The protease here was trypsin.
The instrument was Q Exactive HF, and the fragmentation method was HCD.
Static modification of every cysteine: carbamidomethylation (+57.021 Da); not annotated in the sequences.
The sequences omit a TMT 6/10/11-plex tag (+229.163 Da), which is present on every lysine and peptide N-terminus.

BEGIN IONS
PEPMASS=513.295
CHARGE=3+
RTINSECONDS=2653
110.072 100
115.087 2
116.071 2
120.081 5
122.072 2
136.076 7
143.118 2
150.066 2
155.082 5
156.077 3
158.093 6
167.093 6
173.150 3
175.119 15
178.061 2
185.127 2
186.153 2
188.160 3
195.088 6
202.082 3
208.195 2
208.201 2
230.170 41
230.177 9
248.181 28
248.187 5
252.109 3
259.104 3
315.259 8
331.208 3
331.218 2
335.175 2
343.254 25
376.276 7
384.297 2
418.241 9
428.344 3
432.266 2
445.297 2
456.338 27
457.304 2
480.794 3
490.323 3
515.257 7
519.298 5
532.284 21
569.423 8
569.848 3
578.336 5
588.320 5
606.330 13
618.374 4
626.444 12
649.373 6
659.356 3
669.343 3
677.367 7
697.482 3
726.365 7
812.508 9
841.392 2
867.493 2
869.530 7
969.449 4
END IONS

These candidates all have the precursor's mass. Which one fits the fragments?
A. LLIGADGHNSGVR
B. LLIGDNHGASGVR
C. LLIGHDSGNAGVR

Choice A, LLIGADGHNSGVR. The counts of b and y ions that match are 16 for A, 8 for B and 7 for C.

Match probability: 0.99
Peak annotations: 175.119: y1 +R | 331.208: y3 +GV | 418.241: y4 +S | 532.284: y5 +N | 669.343: y6 +H | 335.175: y6^2 | 726.365: y7 +G | 841.392: y8 +D | 969.449: y10 +GA | 343.254: b1 +L | 456.338: b2 +L | 569.423: b3 +I | 626.444: b4 +G | 697.482: b5 +A | 812.508: b6 +D | 869.530: b7 +G | 158.093: y1-17 | 515.257: y5-17 | 315.259: a1 | 428.344: a2 | 167.093: internal GH-28 | 195.088: internal GH | 202.082: internal NS | 252.109: internal HN | 259.104: internal NSG | 110.072: imm(H) | 230.170: cleaved tag